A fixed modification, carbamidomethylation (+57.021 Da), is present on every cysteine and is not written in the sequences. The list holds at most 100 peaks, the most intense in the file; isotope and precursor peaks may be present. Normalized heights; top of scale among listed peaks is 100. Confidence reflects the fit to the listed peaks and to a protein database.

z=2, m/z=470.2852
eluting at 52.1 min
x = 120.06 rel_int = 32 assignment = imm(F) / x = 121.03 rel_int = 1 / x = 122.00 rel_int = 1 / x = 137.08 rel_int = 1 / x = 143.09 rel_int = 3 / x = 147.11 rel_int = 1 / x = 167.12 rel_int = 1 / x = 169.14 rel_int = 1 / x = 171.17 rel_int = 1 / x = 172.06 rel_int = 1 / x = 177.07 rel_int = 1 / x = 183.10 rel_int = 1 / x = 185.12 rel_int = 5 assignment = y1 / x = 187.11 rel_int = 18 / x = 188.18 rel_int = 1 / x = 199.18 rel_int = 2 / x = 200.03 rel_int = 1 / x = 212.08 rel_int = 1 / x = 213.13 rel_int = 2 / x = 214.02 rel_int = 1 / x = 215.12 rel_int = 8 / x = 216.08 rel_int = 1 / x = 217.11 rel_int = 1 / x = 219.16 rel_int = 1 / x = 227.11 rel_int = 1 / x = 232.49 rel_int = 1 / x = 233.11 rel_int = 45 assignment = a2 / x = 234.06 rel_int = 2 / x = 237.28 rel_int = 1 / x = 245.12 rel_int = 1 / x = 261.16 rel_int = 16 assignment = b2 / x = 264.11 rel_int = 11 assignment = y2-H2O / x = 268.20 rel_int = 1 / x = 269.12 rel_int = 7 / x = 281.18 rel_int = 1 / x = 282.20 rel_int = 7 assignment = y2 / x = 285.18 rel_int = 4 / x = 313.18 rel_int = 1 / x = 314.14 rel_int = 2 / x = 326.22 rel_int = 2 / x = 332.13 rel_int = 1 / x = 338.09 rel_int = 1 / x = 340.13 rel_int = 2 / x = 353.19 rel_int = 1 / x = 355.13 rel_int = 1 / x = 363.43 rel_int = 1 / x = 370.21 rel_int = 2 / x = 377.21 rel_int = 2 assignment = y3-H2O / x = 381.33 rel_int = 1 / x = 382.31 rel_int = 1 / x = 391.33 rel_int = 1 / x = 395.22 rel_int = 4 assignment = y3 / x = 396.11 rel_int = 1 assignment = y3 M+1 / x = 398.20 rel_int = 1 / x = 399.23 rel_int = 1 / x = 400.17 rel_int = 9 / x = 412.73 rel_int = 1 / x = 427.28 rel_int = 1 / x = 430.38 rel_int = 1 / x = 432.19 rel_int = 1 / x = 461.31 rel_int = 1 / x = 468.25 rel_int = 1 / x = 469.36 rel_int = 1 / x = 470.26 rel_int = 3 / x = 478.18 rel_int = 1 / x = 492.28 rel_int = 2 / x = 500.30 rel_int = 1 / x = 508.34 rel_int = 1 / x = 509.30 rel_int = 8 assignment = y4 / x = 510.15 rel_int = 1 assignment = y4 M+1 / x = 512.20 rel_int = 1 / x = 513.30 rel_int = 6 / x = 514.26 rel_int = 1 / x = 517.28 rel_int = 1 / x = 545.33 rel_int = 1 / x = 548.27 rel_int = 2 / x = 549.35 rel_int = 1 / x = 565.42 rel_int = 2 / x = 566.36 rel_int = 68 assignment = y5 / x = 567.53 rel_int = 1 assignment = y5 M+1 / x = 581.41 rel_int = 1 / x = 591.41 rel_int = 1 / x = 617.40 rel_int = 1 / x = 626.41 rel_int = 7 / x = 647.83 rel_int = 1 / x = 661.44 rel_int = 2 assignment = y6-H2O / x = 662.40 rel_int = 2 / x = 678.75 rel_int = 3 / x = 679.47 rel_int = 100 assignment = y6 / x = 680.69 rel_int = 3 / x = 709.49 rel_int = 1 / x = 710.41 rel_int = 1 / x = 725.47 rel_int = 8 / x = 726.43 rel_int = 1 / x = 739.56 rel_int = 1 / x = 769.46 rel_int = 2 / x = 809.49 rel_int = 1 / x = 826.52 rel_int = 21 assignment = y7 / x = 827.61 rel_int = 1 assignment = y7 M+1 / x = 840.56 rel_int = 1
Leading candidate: LFIGNLPR(+10.01)
Confidence: 99%
PTMs: a heavy SILAC label on R8; Chemical formula: C38[13C]6H72N8[15N]4O10; Error: -2.0 ppm; Stretches of unproven order: none

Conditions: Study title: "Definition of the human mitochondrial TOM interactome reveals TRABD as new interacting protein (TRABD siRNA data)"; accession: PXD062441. organism=Homo sapiens. Sample conditions: strain: HEK293 Flp-In T-REx; material: whole cell lysate; medium: SILAC DMEM high glucose with 10% dialyzed FBS; time: 72 h after siRNA transfection; silac mix: TRABD siRNA versus non-targeting siRNA. The sample was digested using trypsin. How were the spectra acquired? On Orbitrap Ascend, using HCD. Expect fragment mass errors of up to 0.5 m/z.